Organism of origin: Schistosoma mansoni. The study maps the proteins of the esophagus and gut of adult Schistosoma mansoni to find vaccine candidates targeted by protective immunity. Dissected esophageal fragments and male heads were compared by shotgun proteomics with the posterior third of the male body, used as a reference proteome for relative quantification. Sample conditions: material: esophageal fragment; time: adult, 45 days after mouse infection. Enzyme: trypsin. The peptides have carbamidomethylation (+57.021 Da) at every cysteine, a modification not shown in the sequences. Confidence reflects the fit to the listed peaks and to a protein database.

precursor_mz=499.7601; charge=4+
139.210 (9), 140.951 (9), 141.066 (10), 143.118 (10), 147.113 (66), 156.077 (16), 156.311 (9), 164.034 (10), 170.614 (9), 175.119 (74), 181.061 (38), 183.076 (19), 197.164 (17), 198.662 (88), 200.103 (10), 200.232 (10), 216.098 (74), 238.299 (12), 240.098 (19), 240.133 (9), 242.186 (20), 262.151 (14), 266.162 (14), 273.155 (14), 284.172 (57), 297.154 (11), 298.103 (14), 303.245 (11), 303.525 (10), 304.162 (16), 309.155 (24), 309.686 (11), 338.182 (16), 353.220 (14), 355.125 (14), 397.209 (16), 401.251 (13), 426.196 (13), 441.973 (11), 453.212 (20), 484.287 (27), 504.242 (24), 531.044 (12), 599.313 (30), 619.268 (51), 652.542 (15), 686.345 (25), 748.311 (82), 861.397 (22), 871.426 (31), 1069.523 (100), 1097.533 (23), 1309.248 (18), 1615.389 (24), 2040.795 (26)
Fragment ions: 147.113 = y_1; 216.098 = b_2; 266.162 = y_2-H2O; 284.172 = y_2; 338.182 = int(SIH); 453.212 = int(DSIH); 484.287 = y_4; 599.313 = y_5; 686.345 = y_6; 871.426 = y_8; 1069.523 = y_10
Peptide call: SQQADGVIKPTGQSDSIHK (prob. 90%)
Modifications: none; Molecular formula: C83H138N26O31; Monoisotopic mass: 1995.0021 Da; Bonds covered: 8 of 18; Protein match: Anion exchange protein (G4VMR3); Position in protein: 496-514; Species: Schistosoma mansoni; Measured neutral mass: 1995.011 Da
Likely also present: KIQHEIEDAEER [z=3] - 175.119 = y_1; 242.186 = b_2; 304.162 = y_2; 504.242 = y_4; 619.268 = y_5; 748.311 = y_6; 861.397 = y_7